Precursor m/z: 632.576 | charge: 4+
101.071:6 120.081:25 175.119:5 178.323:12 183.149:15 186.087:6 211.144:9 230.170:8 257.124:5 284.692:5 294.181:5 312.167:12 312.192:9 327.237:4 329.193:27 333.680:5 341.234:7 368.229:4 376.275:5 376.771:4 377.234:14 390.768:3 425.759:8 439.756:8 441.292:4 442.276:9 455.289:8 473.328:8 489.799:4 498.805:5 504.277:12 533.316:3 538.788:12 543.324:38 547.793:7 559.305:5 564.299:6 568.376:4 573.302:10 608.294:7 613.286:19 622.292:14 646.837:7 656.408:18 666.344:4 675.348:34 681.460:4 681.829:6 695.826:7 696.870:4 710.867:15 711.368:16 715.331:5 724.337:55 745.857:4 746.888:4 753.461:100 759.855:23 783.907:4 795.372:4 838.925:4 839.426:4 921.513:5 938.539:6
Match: [+229.1629]-RIS[+79.9663]IVESC[+45.9877]FGAAGQPLTIPGR
Confidence: confident
PTMs: a TMT 6/10/11-plex tag on the N-terminus, phosphorylation on S3 and methylthio (MMTS) blocking on C8
Calculated mass: 2526.2691 Da
Matched intensity: 87%
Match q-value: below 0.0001
Organism: Mus musculus
Stretches of unproven order: R1-S3, I4-V5, G13-Q14, P19-G20
Labelled peaks:
101.071 Q immonium
120.081 F immonium
175.119 y1
183.149 int. PL-CO
186.087 int. GQ
211.144 int. PL
230.170 cleaved tag
257.124 int. AGQ
284.692 b3-H3PO4(2+)
294.181 int. PLT-H2O
312.167 y3-NH3
312.192 int. PLT
329.193 y3
333.680 b3(2+)
341.234 b4-H3PO4(2+)
368.229 y7-H2O(2+)
377.234 y7(2+)
390.768 b5-H3PO4(2+)
439.756 b5(2+)
442.276 y4
455.289 b6-H3PO4(2+)
498.805 b7-H3PO4(2+)
504.277 b6(2+)
538.788 b7-H2O(2+)
543.324 y5
547.793 b7(2+)
568.376 b3-H3PO4
573.302 b8-H3PO4(2+)
613.286 b8-H2O(2+)
622.292 b8(2+)
646.837 b9-H3PO4(2+)
656.408 y6
675.348 b10-H3PO4(2+)
681.460 b4-H3PO4
695.826 b9(2+)
710.867 b11-H3PO4(2+)
711.368 b11-H3PO4(2+) iso1
715.331 b10-H2O(2+)
724.337 b10(2+)
753.461 y7
759.855 b11(2+)
795.372 b12(2+)
838.925 b14-H3PO4(2+)
839.426 b14-H3PO4(2+) iso1
921.513 y9-NH3
938.539 y9

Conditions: The specimen is from Mus musculus. Conditions of this sample: strain: C57BL/6J; material: quadriceps muscle; extract: TiO2 phosphopeptide enrichment (acetyl-lysine flow-through); sex: female; mixed groups: young, aged, aged + Corylin, pooled reference. The proteins had been digested by trypsin. Which instrument? Orbitrap Fusion Lumos.